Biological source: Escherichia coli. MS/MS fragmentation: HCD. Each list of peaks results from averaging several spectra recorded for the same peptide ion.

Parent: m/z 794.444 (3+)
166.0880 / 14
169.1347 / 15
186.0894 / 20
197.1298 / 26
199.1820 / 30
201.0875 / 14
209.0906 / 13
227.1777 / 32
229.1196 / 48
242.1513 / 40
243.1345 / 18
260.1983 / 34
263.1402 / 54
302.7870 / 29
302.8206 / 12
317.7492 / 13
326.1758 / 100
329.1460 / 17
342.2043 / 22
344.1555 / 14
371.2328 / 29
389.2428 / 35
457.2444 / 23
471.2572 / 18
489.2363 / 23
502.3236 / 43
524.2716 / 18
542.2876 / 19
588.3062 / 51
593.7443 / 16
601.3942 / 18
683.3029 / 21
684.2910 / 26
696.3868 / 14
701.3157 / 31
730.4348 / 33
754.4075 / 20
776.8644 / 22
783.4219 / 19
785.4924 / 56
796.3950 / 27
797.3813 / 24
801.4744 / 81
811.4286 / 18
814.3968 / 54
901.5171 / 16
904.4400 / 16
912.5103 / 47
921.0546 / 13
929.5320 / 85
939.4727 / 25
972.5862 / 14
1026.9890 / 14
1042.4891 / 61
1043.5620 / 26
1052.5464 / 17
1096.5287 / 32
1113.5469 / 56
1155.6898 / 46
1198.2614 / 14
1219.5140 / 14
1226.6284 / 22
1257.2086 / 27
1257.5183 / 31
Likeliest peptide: [+57.0215]-AGTGIDELLDAILLQAEVLELK (95%)
Modified residues: carbamidomethylation on the N-terminus
Calculated mass: 2380.3101 Da
Share of listed intensity explained: 53%
Cleavages seen: 15 of 21
Protein match: Translation initiation factor IF-2 (infB, P0A705)
Order taken from the database: A1-G2, T3-G4, D6-E7, L9-D10, L21-K22
Peak assignments: 186.0894 is b2, 199.1820 is int LL-CO, 201.0875 is int AE, 227.1777 is int LL, 229.1196 is int ID, 242.1513 is int LQ, 243.1345 is int EL, 260.1983 is y2, 329.1460 is int QAE, 342.2043 is int LLD, 344.1555 is b4, 371.2328 is y3-H2O, 389.2428 is y3, 457.2444 is b5, 502.3236 is y4, 601.3942 is y5, 683.3029 is b7-H2O, 701.3157 is b7, 730.4348 is y6, 796.3950 is b8-H2O, 801.4744 is y7, 814.3968 is b8, 912.5103 is y8-NH3, 929.5320 is y8, 1042.4891 is b10, 1113.5469 is b11, 1155.6898 is y10, 1226.6284 is b12